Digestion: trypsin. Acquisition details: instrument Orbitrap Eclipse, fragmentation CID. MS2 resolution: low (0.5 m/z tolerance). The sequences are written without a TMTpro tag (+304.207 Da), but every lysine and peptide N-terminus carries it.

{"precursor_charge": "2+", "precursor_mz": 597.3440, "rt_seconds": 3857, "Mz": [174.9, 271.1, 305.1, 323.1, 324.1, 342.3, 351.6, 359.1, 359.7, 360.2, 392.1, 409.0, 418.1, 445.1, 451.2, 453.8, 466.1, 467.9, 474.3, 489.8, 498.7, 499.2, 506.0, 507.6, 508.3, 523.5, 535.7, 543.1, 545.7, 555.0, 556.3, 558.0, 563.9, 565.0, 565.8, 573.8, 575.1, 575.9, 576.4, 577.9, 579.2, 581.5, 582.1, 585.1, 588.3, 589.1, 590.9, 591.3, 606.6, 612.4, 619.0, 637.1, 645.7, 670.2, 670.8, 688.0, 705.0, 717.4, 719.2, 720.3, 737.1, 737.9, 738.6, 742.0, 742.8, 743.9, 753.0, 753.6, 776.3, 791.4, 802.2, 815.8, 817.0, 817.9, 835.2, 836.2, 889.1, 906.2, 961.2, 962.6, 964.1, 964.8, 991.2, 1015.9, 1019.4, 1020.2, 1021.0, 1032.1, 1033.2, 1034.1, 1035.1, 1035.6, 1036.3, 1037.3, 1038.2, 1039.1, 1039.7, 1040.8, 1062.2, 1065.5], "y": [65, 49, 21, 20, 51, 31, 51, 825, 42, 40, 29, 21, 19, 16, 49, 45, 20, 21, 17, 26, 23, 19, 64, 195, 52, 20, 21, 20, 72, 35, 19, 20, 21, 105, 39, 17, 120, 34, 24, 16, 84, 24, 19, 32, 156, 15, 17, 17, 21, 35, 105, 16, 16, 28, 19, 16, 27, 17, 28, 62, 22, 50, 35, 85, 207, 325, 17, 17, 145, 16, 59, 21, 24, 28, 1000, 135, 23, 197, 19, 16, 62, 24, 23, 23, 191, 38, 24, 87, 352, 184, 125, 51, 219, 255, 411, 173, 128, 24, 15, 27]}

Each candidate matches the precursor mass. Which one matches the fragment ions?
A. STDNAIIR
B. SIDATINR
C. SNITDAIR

C, sequence SNITDAIR. Compare the matched b and y ions: 6 for A, 4 for B and 13 for C.

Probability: 99%
Annotated peaks: y1 (174.9), y3 (359.1), b1 (392.1), b2 (506.0), y5 (575.1), parent-H2O++ (588.3), y6-H2O (670.2), b4 (720.3), y7 (802.2), b5 (835.2), b5 iso1 (836.2), b6 (906.2), b7 (1019.4), b7 iso1 (1020.2)